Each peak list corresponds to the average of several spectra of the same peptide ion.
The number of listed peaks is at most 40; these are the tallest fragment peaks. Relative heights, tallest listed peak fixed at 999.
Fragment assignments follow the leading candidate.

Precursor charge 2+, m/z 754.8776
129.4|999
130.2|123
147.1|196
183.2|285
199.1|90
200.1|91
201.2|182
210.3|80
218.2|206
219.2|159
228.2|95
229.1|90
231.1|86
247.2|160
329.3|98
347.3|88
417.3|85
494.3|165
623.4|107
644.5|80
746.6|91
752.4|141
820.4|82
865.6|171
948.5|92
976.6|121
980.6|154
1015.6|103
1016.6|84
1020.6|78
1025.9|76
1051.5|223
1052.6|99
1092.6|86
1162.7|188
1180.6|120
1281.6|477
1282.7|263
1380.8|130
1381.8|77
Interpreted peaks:
147.1  y1
218.2  y2
347.3  y3
494.3  y4
623.4  y5
752.4  y6
865.6  y7
980.6  y8
1051.5  y9
1180.6  y10
1281.6  y11
1380.8  y12
228.2  b2
329.3  b3
644.5  b6
1015.6  b9
1162.7  b10
130.2  y1-NH3
201.2  y2-NH3
210.3  b2-H2O
200.1  y2-H2O or a2
1016.6  b9 isotope
1052.6  y9 isotope
1282.7  y11 isotope
1381.8  y12 isotope
Best hit: KVTEADIEEFEAK (prob. 99%)
PTMs: none
Molecular formula: C66H105N15O25
Monoisotopic mass: 1507.7406 Da
Explained intensity: 59%
Cleavages seen: 12 of 12
Residues whose order the peaks leave open: none

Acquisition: Sample source (organism): Zea mays. Fragmentation method: HCD. Fragment tolerance: 0.5 m/z.